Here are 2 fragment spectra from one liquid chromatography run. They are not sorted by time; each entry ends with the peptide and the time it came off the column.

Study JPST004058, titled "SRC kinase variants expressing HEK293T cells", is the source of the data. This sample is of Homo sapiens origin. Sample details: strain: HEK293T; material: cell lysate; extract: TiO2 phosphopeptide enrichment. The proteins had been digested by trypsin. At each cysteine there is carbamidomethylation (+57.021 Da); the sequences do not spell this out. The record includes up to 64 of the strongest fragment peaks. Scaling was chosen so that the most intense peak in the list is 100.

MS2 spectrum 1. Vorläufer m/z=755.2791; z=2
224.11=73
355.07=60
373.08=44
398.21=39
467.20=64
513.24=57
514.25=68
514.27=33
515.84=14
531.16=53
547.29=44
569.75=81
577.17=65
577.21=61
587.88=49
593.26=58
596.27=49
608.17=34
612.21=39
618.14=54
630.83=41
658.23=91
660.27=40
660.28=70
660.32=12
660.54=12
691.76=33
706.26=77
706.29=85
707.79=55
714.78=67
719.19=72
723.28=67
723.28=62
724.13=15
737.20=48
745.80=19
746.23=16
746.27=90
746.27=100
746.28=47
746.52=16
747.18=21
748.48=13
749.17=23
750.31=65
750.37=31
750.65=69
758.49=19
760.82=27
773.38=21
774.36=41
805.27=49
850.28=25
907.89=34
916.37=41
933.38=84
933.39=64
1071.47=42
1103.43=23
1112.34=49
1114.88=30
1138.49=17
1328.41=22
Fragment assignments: y4 at 513.24; y5 +M[Oxidation] at 660.28; y7 +CI at 933.39; y7^2+ at 467.20; b2 +EY[Phospho] at 373.08; b4 +GF at 577.17; b5 +C at 737.20; b6 +I at 850.28; b8 +M[Oxidation]D at 1112.34; y7-17 at 916.37; b2-18 at 355.07; b5-18 at 719.19; parent-98^2+ at 706.29; parent-64^2+ at 723.28; parent-18^2+ at 746.27
Best hit: EY[Phospho]GFCIM[Oxidation]DNHK [0.99]
Eluted at 24.7 min

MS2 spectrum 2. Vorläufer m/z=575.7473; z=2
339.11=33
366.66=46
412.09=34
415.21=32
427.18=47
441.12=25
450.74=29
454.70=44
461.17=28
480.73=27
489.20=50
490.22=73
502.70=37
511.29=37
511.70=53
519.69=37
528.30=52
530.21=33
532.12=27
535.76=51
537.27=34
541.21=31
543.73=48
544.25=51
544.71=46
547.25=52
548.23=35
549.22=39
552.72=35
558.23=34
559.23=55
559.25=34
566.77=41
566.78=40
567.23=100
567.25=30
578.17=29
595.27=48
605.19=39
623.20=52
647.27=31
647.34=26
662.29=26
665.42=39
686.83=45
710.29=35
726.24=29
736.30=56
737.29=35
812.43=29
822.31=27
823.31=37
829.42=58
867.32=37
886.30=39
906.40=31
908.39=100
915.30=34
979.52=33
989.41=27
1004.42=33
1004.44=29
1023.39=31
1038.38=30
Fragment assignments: y3 +MHK at 415.21; y4 +L at 528.30; y6 +Y[Phospho]H at 908.39; y6^2+ at 454.70; y7^2+ +A at 490.22; b5 at 623.20; b7 +LM at 867.32; b8^2+ +H at 502.70; b5-18 at 605.19; parent-17^2+ at 567.23
Best hit: GNAY[Phospho]HLMHK [0.99]
Eluted at 12.8 min